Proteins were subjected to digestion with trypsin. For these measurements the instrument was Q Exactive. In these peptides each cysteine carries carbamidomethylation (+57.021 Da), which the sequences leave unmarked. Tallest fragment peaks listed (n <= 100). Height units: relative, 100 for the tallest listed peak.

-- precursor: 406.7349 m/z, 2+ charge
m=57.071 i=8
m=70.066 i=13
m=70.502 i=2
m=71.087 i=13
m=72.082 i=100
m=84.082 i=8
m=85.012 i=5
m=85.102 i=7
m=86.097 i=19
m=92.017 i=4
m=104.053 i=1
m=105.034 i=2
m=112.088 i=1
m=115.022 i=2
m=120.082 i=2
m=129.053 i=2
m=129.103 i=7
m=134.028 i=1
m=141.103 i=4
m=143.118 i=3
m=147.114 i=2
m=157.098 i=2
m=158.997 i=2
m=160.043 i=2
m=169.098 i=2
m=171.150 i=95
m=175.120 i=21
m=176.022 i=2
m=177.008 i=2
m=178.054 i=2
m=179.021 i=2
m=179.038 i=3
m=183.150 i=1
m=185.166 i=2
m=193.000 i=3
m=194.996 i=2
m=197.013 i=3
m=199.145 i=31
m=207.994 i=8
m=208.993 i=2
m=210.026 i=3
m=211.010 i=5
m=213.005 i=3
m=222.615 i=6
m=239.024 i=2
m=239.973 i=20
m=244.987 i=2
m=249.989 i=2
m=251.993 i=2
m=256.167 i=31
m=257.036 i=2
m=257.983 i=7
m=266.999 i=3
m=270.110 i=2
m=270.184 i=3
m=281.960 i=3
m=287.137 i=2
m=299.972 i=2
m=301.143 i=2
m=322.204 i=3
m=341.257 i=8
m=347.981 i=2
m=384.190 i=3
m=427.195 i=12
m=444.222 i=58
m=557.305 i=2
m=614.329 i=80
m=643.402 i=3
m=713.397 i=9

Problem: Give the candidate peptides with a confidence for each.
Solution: VVGLPGDR [0.99]

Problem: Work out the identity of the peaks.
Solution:
- y1, 175.120
- y4, 444.222
- y4++, 222.615
- y5, 557.305
- y6, 614.329
- y7, 713.397
- b2, 199.145
- b3, 256.167
- y4-NH3, 427.195
- a2, 171.150
- internal VG-CO, 129.103
- internal VG, 157.098
- internal PGD, 270.110
- internal VGL, 270.184
- immonium P, 70.066
- immonium V, 72.082
- immonium L/I, 86.097
- immonium R-NH3, 112.088